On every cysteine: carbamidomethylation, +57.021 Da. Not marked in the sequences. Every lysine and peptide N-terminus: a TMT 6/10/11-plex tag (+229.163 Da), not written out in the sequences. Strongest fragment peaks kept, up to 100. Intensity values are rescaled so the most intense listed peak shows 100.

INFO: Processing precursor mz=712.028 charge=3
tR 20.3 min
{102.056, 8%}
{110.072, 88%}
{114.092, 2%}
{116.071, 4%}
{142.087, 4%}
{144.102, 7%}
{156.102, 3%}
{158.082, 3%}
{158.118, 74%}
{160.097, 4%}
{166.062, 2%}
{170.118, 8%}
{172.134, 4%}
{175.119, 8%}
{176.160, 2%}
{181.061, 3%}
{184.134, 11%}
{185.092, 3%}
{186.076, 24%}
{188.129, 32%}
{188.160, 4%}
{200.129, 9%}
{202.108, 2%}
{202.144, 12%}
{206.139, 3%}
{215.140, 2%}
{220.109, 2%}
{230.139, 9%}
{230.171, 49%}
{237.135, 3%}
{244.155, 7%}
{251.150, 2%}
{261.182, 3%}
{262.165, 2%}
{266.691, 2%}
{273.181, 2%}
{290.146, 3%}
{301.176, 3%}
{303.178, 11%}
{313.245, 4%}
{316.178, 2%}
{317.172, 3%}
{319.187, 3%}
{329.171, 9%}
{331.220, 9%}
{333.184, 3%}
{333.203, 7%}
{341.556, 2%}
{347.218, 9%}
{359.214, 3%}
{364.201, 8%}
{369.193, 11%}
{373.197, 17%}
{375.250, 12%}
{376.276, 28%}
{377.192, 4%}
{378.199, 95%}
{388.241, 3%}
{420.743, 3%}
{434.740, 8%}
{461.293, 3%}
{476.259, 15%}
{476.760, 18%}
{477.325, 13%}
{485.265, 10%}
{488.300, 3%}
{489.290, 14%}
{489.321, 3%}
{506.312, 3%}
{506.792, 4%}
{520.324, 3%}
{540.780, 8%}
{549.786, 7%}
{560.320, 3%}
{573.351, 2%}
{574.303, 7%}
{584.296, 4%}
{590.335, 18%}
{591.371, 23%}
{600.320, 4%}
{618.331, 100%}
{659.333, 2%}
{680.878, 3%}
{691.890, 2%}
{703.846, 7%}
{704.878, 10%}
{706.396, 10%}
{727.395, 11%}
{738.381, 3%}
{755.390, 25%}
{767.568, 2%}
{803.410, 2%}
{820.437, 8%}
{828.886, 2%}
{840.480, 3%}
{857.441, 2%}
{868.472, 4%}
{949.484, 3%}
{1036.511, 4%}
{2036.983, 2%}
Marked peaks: 376.28 -> y1 +K, 477.33 -> y2 +T, 591.37 -> y3 +N, 706.40 -> y4 +D, 820.44 -> y5 +N, 949.48 -> y6 +E, 1036.51 -> y7 +S, 331.22 -> b1 +T, 388.24 -> b2 +G, 489.29 -> b3 +T, 618.33 -> b4 +E, 755.39 -> b5 +H, 378.20 -> b5++, 868.47 -> b6 +L, 434.74 -> b6++, 485.27 -> b7++ +T, 549.79 -> b8++ +E, 573.35 -> y3-H2O, 803.41 -> y5-NH3, 600.32 -> b4-H2O, 369.19 -> b5-H2O++, 476.26 -> b7-H2O++, 540.78 -> b8-H2O++, 584.30 -> b9-H2O++, 461.29 -> a3, 590.34 -> a4, 727.40 -> a5, 840.48 -> a6, 215.14 -> int(LT), 251.15 -> int(HL), 102.06 -> imm. E, 110.07 -> imm. H, 230.17 -> cleaved tag, 476.76 -> b7-H2O++ iso1
Best candidate: TGTEHLTESENDNTK (99%)
Matched intensity: 59% | Backbone bonds with an ion: 14 of 14 | Source protein: PDZ and LIM domain protein 5 (Pdlim5, Q8CI51) | Neutral mass: 2133.062 Da | Residues whose order the peaks leave open: none

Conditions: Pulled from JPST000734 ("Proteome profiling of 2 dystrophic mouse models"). Sample origin: Mus musculus. Protease: trypsin. Which instrument and fragmentation? Q Exactive and HCD.